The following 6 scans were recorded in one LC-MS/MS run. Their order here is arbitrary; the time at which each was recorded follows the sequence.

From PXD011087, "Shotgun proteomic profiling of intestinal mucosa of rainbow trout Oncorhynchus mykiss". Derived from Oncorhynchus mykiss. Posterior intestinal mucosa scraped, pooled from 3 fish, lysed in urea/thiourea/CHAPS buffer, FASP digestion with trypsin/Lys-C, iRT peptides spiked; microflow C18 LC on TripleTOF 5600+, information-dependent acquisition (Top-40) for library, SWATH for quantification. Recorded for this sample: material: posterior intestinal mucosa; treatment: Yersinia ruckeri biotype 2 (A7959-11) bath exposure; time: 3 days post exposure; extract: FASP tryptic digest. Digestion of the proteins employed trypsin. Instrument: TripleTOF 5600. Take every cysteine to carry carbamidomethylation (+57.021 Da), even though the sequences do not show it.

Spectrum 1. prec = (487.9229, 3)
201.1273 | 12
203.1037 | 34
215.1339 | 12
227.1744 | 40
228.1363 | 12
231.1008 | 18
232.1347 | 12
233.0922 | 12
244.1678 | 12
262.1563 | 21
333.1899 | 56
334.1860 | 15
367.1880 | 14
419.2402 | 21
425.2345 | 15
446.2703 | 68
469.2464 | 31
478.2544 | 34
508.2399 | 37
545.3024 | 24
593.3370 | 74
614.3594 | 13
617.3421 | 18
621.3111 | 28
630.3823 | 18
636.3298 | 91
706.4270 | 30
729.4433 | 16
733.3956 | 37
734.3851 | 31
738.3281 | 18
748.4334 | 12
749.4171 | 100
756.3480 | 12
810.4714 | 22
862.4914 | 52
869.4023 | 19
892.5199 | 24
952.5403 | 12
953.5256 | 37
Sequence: TEMAHSVLFLASR
Assignment confidence: 99%
Explained peaks:
* 203.1037 = a2
* 231.1008 = b2
* 333.1899 = y3
* 446.2703 = y4
* 593.3370 = y5
* 706.4270 = y6
* 738.3281 = b7-H2O
* 756.3480 = b7
* 869.4023 = b8
* 892.5199 = y8
Recorded at 55.7 min

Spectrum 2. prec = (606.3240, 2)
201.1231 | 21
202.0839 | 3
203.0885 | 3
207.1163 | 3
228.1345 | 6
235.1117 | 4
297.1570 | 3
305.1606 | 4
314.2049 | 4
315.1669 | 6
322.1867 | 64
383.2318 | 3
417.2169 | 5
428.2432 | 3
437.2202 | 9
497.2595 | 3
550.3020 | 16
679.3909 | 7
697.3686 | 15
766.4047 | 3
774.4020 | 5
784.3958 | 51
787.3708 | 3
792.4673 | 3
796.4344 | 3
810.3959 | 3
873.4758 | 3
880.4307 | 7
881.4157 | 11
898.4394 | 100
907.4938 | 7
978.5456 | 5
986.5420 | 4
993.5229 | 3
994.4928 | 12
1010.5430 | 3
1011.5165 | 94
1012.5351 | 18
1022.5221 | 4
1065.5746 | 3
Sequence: SIINSFLDFR
Assignment confidence: 99%
Explained peaks:
* 201.1231 = b2
* 202.0839 = int NS
* 228.1345 = int IN
* 297.1570 = int INS-H2O
* 305.1606 = y2-NH3
* 314.2049 = b3
* 315.1669 = int INS
* 322.1867 = y2
* 428.2432 = b4
* 437.2202 = y3
* 497.2595 = y8-H2O++
* 550.3020 = y4
* 697.3686 = y5
* 784.3958 = y6
* 880.4307 = y7-H2O
* 881.4157 = y7-NH3
* 898.4394 = y7
* 993.5229 = y8-H2O
* 994.4928 = y8-NH3
* 1011.5165 = y8
Recorded at 73.9 min

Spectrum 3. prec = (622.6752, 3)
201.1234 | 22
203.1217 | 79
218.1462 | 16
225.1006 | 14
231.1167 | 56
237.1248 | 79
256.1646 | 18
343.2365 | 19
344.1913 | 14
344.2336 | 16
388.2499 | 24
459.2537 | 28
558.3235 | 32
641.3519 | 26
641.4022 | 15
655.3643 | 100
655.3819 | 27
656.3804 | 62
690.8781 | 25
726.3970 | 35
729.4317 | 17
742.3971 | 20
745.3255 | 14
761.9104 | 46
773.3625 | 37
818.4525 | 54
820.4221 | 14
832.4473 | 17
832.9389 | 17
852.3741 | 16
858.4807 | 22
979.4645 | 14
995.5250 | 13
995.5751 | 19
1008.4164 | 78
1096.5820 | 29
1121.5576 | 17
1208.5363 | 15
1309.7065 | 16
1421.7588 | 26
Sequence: MVLAAAGGVTHEELVGLAK
Assignment confidence: 99%
Explained peaks:
* 201.1234 = y2-NH3
* 203.1217 = a2
* 218.1462 = y2
* 231.1167 = b2
* 256.1646 = int LAA
* 388.2499 = y4
* 655.3643 = y13++
* 690.8781 = y14++
* 726.3970 = y15++
* 761.9104 = y16++
* 818.4525 = y17++
* 858.4807 = y8
* 1096.5820 = y10
* 1309.7065 = y13
Recorded at 59.0 min

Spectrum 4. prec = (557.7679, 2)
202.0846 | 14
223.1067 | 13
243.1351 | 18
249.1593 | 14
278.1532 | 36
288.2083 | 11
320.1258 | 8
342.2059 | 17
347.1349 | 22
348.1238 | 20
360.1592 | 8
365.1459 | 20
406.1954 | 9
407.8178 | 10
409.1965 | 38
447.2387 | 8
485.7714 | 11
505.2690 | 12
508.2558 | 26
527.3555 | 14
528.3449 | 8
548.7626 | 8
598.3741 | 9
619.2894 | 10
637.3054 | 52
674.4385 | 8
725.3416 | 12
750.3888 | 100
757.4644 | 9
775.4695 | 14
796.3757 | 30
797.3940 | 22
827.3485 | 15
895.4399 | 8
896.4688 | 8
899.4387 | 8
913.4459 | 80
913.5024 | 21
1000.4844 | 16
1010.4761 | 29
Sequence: NSYLEVMMK
Assignment confidence: 99%
Explained peaks:
* 202.0846 = b2
* 243.1351 = int LE
* 278.1532 = y2
* 347.1349 = b3-H2O
* 360.1592 = int EVM
* 365.1459 = b3
* 406.1954 = int YLE
* 409.1965 = y3
* 505.2690 = int YLEV
* 548.7626 = prec-H2O++
* 619.2894 = y5-H2O
* 637.3054 = y5
* 750.3888 = y6
* 895.4399 = y7-H2O
* 913.4459 = y7
* 1000.4844 = y8
Recorded at 56.3 min

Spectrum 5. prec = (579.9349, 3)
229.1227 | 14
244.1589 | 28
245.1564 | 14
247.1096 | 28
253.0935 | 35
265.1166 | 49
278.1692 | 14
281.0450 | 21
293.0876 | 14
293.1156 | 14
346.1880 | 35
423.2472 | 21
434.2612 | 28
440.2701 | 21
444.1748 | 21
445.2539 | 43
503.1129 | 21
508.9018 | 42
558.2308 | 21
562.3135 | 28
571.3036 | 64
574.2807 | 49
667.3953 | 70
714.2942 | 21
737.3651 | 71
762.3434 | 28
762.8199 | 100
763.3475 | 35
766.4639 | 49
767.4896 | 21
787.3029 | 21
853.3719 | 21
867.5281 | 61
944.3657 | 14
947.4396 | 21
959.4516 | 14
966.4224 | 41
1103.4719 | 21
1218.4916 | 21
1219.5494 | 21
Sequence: ITPAHDHNDYEVGNR
Assignment confidence: 99%
Explained peaks:
* 346.1880 = y3
* 445.2539 = y4
* 737.3651 = y6
* 762.3434 = y13++
* 966.4224 = y8
* 1103.4719 = y9
* 1218.4916 = y10
Recorded at 22.4 min

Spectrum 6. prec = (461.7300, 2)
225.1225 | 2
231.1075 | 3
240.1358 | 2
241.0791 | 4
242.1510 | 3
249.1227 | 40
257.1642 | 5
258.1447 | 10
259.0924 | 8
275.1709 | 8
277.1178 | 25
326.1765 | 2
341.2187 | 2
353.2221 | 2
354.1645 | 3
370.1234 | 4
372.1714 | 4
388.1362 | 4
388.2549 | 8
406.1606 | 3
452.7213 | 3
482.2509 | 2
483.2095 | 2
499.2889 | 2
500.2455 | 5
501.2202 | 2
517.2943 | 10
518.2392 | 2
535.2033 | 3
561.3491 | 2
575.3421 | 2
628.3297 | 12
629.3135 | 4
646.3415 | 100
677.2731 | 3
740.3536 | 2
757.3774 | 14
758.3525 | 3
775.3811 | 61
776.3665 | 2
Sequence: FEEELQK
Assignment confidence: 99%
Explained peaks:
* 241.0791 = int EE-H2O
* 242.1510 = int LQ
* 249.1227 = a2
* 258.1447 = y2-NH3
* 259.0924 = int EE
* 275.1709 = y2
* 277.1178 = b2
* 370.1234 = int EEE-H2O
* 388.1362 = int EEE
* 388.2549 = y3
* 406.1606 = b3
* 452.7213 = prec-H2O++
* 499.2889 = y4-H2O
* 501.2202 = int EEEL
* 517.2943 = y4
* 535.2033 = b4
* 628.3297 = y5-H2O
* 629.3135 = y5-NH3
* 646.3415 = y5
* 757.3774 = y6-H2O
* 758.3525 = y6-NH3
* 775.3811 = y6
Recorded at 27.9 min